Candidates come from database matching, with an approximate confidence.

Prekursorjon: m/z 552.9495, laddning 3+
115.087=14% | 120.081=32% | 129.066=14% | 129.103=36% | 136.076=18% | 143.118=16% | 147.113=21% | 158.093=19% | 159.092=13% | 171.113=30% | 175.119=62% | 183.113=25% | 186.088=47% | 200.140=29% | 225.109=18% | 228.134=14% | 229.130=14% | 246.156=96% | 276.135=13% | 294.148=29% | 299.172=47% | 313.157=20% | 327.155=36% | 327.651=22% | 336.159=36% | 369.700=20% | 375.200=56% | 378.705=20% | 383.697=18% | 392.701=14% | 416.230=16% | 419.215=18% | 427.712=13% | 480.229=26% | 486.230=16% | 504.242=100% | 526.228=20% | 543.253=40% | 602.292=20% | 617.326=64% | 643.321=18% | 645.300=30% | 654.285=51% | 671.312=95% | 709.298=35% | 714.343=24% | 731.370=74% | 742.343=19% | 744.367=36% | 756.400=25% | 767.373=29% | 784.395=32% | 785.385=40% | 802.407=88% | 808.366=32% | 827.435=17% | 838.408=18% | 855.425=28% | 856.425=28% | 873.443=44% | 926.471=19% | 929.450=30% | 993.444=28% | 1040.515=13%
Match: QEREQLAANLEEAR
Assignment confidence: confident
PTMs: none | Theoretical neutral mass: 1655.8227 Da | Matched intensity: 66% | Bonds covered: 10 of 13 | Taxon: Nitrospira moscoviensis | Order taken from the database: Q1-E4
Explained peaks: 158.093 y1-NH3, 175.119 y1, 186.088 internal AN, 200.140 internal NL-CO, 228.134 internal NL, 229.130 y2-NH3, 246.156 y2, 299.172 internal ANL, 327.155 b5-H2O²⁺, 336.159 b5²⁺, 375.200 y3, 383.697 b6-H2O²⁺, 392.701 b6²⁺, 419.215 b7-H2O²⁺, 486.230 y4-H2O, 504.242 y4, 526.228 b4-NH3, 543.253 b4, 617.326 y5, 643.321 a5, 654.285 b5-NH3, 671.312 b5, 714.343 y6-NH3, 731.370 y6, 756.400 a6, 767.373 b6-NH3, 784.395 b6, 785.385 y7-NH3, 802.407 y7, 838.408 b7-NH3, 856.425 y8-NH3, 873.443 y8, 926.471 b8, 1040.515 b9

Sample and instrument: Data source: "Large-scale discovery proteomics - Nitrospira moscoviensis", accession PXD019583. Sample source (organism): Nitrospira moscoviensis. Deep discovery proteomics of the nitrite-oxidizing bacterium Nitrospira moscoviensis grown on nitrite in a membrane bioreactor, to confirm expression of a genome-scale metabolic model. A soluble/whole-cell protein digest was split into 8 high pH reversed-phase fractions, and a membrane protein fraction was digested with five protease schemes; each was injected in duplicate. Recorded for this sample: strain: M-1; genome: NZ_CP011801.1; material: cells; medium: NOB mineral salts medium with nitrite; setting: membrane bioreactor, steady state; extract: membrane protein fraction (DDM solubilised). The protease here was trypsin. The instrument used was Q Exactive.